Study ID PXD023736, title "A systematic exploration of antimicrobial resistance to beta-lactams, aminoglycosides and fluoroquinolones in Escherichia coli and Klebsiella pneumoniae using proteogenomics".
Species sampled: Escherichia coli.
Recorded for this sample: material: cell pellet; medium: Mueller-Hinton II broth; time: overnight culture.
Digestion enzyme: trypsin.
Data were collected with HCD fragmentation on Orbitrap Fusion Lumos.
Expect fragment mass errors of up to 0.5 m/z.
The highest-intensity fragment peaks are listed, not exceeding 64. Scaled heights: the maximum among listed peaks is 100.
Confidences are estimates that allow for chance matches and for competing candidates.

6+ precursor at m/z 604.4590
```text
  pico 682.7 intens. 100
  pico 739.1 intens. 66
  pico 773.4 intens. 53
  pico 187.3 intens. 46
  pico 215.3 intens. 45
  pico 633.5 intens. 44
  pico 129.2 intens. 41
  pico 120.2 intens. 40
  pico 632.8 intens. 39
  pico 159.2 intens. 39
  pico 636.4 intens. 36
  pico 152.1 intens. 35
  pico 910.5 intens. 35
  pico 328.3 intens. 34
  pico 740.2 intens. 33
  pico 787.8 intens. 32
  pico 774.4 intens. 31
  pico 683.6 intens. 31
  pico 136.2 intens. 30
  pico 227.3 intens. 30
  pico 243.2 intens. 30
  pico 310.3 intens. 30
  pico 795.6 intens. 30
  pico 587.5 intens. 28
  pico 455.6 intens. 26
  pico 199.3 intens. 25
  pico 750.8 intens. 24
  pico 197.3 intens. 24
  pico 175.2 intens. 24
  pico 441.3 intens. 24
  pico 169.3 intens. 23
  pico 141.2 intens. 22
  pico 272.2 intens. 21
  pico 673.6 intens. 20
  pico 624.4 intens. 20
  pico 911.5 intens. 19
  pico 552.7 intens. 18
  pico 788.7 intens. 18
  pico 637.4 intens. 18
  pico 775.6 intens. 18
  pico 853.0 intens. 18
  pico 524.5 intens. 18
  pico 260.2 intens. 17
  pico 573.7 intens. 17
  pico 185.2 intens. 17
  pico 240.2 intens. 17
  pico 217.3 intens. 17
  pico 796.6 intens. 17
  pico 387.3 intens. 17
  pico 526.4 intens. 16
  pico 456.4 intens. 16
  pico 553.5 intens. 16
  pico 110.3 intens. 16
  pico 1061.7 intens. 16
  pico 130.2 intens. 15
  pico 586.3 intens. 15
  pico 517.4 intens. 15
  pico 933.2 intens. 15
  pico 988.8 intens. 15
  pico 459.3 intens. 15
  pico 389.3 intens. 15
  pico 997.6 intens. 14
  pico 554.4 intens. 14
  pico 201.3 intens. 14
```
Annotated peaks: y1 at 175.2, y5 at 636.4, y6 at 773.4, y7 at 910.5, y8(2+) at 524.5, y10(2+) at 632.8, y11(2+) at 682.7, y12(2+) at 739.1, y13(2+) at 795.6, y14(2+) at 853.0, y15(2+) at 933.2, y17(2+) at 1061.7, b2 at 187.3, y2-NH3 at 272.2, a2 at 159.2, y6(2+) or a4 at 387.3, b13(2+) or y18(3+) at 750.8, immonium H at 110.3, immonium F at 120.2, y5 M+1 at 637.4, y6 M+1 at 774.4, y7 M+1 at 911.5
Assignment: GEMPETLLEIMQKEQC[Carbamidomethyl]DLLVC[Carbamidomethyl]GHHHSFINR [very strong, 99%]
PTMs: carbamidomethylation on C16 and carbamidomethylation on C21; Error: +2.9 ppm; Intensity explained: 43%; Bonds covered: 13 of 29; Protein's organism: Escherichia coli; Precursor neutral mass: 3620.710 Da; Order not fixed by the main ion series: G1-E2, M3-K13, E14-Q15, C21-G22, S26-N29